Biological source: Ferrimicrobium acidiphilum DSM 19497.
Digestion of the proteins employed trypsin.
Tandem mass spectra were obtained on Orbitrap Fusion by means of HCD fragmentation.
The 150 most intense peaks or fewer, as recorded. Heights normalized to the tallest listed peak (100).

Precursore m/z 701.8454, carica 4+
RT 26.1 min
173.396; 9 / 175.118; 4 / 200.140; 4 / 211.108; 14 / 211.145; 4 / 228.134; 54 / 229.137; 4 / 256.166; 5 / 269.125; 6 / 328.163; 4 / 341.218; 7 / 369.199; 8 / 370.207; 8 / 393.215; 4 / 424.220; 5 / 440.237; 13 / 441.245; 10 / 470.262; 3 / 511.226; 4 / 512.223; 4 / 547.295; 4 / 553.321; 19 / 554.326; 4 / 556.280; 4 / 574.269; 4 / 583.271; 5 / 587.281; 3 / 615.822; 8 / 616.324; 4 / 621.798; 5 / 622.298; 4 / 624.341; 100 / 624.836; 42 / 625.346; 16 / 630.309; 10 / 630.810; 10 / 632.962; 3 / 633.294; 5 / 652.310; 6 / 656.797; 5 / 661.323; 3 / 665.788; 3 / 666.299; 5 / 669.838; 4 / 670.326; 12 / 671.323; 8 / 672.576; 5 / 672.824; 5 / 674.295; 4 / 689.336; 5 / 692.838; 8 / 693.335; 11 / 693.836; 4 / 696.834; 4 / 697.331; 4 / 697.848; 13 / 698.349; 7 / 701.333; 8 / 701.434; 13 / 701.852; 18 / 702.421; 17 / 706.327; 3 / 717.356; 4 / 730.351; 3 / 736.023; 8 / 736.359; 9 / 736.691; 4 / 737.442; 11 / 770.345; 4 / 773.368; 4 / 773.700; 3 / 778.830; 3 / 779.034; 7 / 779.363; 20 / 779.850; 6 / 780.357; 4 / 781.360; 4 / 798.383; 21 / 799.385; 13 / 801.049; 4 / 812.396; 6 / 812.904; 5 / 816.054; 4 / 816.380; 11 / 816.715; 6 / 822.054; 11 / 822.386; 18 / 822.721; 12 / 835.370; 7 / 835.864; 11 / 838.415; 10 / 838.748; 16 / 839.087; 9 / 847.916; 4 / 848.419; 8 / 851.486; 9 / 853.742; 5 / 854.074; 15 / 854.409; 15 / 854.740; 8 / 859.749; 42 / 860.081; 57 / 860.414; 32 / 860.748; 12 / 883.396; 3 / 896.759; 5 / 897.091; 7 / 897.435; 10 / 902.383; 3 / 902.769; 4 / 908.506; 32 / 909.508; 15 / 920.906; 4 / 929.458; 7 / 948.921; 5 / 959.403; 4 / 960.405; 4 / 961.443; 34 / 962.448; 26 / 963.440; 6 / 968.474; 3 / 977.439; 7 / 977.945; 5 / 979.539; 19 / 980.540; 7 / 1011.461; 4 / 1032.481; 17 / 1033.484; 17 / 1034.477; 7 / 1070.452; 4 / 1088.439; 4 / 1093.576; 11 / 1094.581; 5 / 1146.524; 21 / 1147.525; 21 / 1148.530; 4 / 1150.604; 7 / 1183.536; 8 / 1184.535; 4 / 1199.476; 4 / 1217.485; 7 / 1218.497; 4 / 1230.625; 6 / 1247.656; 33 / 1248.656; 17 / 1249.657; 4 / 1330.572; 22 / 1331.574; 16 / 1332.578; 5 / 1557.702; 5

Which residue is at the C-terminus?
The residue is arginine (R).

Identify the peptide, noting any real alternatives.
VQLEEGPGHYAGTAM(+15.99)PGNAGNIALAGHR
Confidence: 0.99
Close rivals: -

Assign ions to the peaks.
624.34 -> y13++, 860.08 -> y26+++ isotope, 228.13 -> b2, 859.75 -> y26+++, 1247.66 -> y13, 908.51 -> y9, 860.41 -> y26+++ 2nd isotope, 779.36 -> b15++, 553.32 -> y5, 979.54 -> y10, 822.39 -> y25+++ isotope, 1248.66 -> y13 isotope, 909.51 -> y9 isotope, 211.11 -> b2-NH3, 697.85 -> y14++, 440.24 -> y4, 860.75 -> y26+++ 3rd isotope, 670.33 -> b13++, 822.72 -> y25+++ 2nd isotope, 737.44 -> y7, 822.05 -> y25+++, 1093.58 -> y11, 851.49 -> y8, 736.36 -> y23+++ isotope, 615.82 -> y13-NH3++, 736.02 -> y23+++, 848.42 -> y18++ isotope, 369.20 -> y3, 341.22 -> b3, 1150.60 -> y12, 779.03 -> y24+++, 929.46 -> y19++, 698.35 -> y14++ isotope, 980.54 -> y10 isotope, 977.44 -> b20++, 269.13 -> internal PGN, 812.40 -> y17++, 1230.63 -> y13-NH3, 689.34 -> y14-NH3++, 1557.70 -> b15, 1094.58 -> y11 isotope, 256.17 -> internal ALA, 948.92 -> b19++, 812.90 -> y17++ isotope, 977.95 -> b20++ isotope, 616.32 -> y13-NH3++ isotope, 1249.66 -> y13 2nd isotope, 847.92 -> y18++, 697.33 -> precursor-H2O++++, 547.30 -> y11++, 511.23 -> internal PGNAGN, 229.14 -> b2 isotope, 696.83 -> b14-H2O++, 200.14 -> a2, 554.33 -> y5 isotope, 770.35 -> b15-H2O++, 736.69 -> y23+++ 2nd isotope, 175.12 -> y1, 661.32 -> b13-H2O++, 470.26 -> b4

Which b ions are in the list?
b2, b3, b4, b13, b15, b19 and b20.

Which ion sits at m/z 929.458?
The ion observed at m/z 929.458 is y19++. It represents the last 19 residues (YAGTAMPGNAGNIALAGHR), charge 2+.

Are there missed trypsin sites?
No, none.